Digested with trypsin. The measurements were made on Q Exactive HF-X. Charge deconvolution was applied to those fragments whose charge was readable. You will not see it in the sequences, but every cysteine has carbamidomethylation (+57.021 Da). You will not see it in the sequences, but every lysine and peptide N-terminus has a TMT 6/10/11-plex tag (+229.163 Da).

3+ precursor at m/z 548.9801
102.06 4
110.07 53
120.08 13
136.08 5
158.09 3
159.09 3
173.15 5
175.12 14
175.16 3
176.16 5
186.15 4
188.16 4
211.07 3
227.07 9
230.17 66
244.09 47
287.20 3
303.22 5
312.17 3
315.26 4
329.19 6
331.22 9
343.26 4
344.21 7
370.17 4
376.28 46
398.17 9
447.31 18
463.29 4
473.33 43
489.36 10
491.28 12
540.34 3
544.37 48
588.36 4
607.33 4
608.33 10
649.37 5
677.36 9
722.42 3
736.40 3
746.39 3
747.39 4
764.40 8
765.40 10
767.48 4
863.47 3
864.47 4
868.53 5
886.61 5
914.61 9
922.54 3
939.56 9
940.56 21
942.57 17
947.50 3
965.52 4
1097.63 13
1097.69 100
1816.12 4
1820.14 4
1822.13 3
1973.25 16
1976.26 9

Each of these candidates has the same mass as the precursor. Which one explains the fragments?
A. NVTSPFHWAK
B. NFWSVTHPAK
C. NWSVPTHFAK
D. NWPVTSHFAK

Answer: B
Matched b and y fragment ions: 3 for A, 8 for B, 3 for C and 3 for D.

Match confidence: 99%
Assignments:
110.07	Imm-H
120.08	Imm-F
159.09	Imm-W
230.17	intact tag
344.21	b1
376.28	y1
447.31	y2
463.29	a2
491.28	b2
544.37	y3
649.37	a3
677.36	b3
736.40	a4
746.39	b4-H2O
764.40	b4
863.47	b5